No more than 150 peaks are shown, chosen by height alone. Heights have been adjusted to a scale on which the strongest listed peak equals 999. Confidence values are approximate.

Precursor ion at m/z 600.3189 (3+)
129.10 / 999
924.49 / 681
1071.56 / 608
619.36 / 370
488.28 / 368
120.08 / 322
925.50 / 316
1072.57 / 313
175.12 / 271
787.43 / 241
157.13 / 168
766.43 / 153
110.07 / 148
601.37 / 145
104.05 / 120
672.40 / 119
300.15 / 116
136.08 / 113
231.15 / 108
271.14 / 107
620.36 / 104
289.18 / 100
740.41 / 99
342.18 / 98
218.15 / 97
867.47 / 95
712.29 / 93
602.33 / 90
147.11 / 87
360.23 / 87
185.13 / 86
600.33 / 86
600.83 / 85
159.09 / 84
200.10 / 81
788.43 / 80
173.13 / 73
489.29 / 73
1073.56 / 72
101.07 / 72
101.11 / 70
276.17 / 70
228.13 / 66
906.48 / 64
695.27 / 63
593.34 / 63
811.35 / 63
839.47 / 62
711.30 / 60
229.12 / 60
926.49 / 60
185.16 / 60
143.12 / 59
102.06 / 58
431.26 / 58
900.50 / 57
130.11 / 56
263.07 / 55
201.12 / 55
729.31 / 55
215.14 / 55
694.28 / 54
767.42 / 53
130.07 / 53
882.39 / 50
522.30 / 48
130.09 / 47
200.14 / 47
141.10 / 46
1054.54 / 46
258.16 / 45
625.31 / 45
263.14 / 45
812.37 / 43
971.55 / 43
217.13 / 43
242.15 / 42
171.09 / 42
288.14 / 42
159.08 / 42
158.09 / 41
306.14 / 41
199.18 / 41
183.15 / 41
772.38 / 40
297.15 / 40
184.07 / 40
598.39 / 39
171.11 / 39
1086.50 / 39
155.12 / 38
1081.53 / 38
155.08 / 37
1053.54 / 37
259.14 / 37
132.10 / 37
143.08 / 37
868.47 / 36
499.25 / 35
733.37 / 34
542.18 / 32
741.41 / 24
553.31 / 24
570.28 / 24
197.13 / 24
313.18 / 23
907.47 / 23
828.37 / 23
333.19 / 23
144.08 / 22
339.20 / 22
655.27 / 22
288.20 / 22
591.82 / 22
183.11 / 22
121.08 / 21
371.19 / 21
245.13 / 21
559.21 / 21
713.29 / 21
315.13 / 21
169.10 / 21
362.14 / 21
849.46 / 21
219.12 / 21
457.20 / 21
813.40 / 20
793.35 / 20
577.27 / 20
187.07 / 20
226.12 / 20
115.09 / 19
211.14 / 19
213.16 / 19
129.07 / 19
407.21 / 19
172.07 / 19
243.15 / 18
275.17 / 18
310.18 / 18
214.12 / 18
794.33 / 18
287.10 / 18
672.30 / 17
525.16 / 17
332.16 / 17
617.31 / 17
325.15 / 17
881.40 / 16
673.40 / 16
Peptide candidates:
- NGTDGNLGVAIDAIGAAAAK (prob. 0.90)
Modifications: none | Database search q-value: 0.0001 | Protein match: Phospho-2-dehydro-3-deoxyheptonate aldolase (aro-6, Q7S715) | Position in protein: 193-212 | Species: Neurospora crassa | Measured neutral mass: 1797.935 Da
Fragment assignments: 129.10 y1-H2O, 488.28 y6, 787.43 y9, 672.40 y8, 289.18 y3, 218.15 y2, 712.29 b8-NH3, 147.11 y1, 360.23 y4, 788.43 y9 iso1, 489.29 y6 iso1, 101.11 immonium K, 811.35 b9-NH3, 711.30 b8-H2O, 431.26 y5, 900.50 y10, 130.11 y1-H2O iso1, 201.12 y2-NH3, 729.31 b8, 882.39 b10-NH3, 130.09 y1-NH3, 200.14 y2-H2O, 971.55 y11, 542.18 b6-NH3, 828.37 b9, 655.27 b7-NH3, 559.21 b6, 713.29 b8-NH3 iso1, 172.07 b2, 672.30 b7, 881.40 b10-H2O, 673.40 y8 iso1

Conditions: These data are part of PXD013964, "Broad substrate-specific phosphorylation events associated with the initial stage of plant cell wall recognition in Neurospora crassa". The sample derives from Neurospora crassa. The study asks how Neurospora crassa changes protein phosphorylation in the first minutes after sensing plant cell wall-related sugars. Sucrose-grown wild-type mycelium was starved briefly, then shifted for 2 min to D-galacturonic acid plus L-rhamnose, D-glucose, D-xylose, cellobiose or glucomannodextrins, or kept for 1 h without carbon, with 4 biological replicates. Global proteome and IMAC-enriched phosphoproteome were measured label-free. Sample conditions: strain: FGSC 2489; genotype: wild type; medium: Vogel's salts, pre-grown on 2% sucrose; treatment: glucomannodextrins; dose: 2 mM; time: 2 minute. enzyme=trypsin. Acquisition instrument: Q Exactive.